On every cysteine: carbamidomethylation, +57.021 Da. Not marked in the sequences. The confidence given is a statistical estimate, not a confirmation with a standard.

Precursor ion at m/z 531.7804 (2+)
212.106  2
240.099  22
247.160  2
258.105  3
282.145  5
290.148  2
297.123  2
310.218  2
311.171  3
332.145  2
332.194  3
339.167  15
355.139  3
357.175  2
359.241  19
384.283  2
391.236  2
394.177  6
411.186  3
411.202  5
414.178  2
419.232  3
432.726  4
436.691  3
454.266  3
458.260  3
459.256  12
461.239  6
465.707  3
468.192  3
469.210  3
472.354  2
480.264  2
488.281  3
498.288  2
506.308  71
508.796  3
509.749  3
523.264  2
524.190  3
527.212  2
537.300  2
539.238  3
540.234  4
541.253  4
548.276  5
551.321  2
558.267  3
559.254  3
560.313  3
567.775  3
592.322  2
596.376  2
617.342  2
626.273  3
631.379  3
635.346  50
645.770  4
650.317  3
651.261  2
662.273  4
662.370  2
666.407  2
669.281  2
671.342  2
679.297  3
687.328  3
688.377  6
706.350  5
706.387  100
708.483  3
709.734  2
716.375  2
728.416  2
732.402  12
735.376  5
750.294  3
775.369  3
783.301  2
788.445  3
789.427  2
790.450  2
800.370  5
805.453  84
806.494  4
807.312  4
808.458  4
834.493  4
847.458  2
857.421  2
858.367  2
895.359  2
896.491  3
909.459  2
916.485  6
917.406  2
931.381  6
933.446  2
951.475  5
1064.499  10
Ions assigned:
m/z 359.24: y3
m/z 506.31: y4
m/z 635.35: y5
m/z 706.39: y6
m/z 805.45: y7
m/z 258.11: b2
m/z 357.18: b3
m/z 617.34: y5-H2O
m/z 688.38: y6-H2O
m/z 916.49: y8-NH3
m/z 458.26: y8-H2O^2
m/z 240.10: b2-H2O
m/z 339.17: b3-H2O
m/z 411.19: b4-NH3
m/z 539.24: b5-H2O
m/z 540.23: b5-NH3
m/z 800.37: b7-NH3
m/z 523.26: p-NH3^2
m/z 332.19: int FIA
m/z 461.24: int AEFI
Suggested sequence: EQVAEFIAR - 0.99
Modified residues: none; Molecular formula: C47H75N13O15; Explained intensity: 62%; Cleavages seen: 5 of 8; Protein match: Serine hydroxymethyltransferase (glyA, B2UM06); Protein's organism: Akkermansia muciniphila; Measured neutral mass: 1061.546 Da; Specificity: one end was not made by the enzyme; Stretches of unproven order: E1-Q2, I7-R9

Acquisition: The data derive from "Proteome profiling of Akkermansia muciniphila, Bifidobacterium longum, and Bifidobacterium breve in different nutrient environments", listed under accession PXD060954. Species: Akkermansia muciniphila ATCC BAA-835. Sample conditions: strain: ATCC BAA-835; treatment: monoculture; medium: BHI base medium; material: cell pellet; time: 24 h. Proteins were cut into peptides with trypsin. Data were collected on timsTOF Pro.